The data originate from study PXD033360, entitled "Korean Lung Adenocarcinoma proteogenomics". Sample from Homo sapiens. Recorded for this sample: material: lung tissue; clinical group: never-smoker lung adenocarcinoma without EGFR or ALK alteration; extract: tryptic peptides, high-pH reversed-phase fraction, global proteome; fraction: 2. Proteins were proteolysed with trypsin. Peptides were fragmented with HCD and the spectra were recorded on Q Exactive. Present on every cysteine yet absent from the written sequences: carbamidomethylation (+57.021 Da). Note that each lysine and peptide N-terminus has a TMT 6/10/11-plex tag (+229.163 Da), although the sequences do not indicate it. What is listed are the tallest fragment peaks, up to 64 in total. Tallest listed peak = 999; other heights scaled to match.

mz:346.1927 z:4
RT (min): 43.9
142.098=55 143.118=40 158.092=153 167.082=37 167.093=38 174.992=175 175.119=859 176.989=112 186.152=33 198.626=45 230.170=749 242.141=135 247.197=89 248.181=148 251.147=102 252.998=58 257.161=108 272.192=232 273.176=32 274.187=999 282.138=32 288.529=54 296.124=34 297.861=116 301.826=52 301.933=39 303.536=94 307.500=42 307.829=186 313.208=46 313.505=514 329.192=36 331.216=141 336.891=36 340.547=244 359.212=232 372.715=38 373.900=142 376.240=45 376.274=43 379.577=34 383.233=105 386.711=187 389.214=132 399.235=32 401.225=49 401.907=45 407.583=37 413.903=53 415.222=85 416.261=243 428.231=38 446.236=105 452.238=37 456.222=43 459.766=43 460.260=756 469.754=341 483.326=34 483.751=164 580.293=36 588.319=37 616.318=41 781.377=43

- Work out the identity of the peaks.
  175.119: y1 +R | 274.187: y2 +V | 416.261: y4 +AA | 359.212: b1 +E | 616.318: b3 +QE | 386.711: b4(2+) +R | 415.222: b5(2+) +G | 483.751: b6(2+) +H | 158.092: y1-NH3 | 257.161: y2-NH3 | 399.235: y4-NH3 | 331.216: a1 | 588.319: a3 | 230.170: cleaved tag

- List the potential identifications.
  EQERGHAAVR, 0.99

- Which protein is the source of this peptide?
  Large ribosomal subunit protein mL63 (MRPL57, Q9BQC6), residues 57 to 66.